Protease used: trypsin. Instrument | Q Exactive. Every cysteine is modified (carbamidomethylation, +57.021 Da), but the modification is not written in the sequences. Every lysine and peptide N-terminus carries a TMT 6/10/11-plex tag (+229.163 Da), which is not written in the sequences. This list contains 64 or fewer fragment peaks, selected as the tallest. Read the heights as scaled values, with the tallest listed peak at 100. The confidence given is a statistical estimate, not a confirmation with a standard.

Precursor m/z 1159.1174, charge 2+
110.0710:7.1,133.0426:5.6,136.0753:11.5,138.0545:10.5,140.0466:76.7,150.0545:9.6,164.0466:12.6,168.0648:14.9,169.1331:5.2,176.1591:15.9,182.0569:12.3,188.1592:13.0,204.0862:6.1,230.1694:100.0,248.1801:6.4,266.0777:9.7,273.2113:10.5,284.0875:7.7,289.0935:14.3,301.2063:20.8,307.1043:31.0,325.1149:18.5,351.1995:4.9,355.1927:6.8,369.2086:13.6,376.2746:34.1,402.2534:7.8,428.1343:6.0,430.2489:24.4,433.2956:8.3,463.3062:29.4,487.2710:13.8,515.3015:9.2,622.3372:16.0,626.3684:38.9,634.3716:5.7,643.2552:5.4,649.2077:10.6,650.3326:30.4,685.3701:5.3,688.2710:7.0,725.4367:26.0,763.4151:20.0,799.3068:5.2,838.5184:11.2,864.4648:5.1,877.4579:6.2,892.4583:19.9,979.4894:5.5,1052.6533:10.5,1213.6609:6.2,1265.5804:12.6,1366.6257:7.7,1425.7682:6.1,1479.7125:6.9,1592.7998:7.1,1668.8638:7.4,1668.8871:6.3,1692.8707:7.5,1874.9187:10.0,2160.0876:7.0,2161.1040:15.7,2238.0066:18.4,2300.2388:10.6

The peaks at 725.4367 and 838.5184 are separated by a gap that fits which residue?
The match is leucine or isoleucine (L/I): gap 113.0817, residue mass 113.0841.

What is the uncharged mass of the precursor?
2316.220 Da [(m/z − 1.00728) × 2].

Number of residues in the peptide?
Length: 17 residues.

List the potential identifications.
AEGYLESGNDTLIVYSK - 99%

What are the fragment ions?
230.17 → tag ion
626.37 → y3
376.27 → y1
650.33 → b4
463.31 → y2
725.44 → y4
430.25 → b2
301.21 → b1
763.42 → b5
892.46 → b6
622.34 → a4
487.27 → b3
1265.58 → b10
136.08 → imm(Y)
838.52 → y5
273.21 → a1
1052.65 → y7
402.25 → a2
1366.63 → b11
1592.80 → b13
1479.71 → b12
1425.77 → y11
979.49 → b7
864.46 → a6

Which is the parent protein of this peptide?
C2 domain-containing protein (NEMVEDRAFT_v1g118383, A7SHC5), residues 17 to 33.

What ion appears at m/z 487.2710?
m/z: 487.2710 | Ion: b3 | Description: the first 3 residues (AEG), charge 1+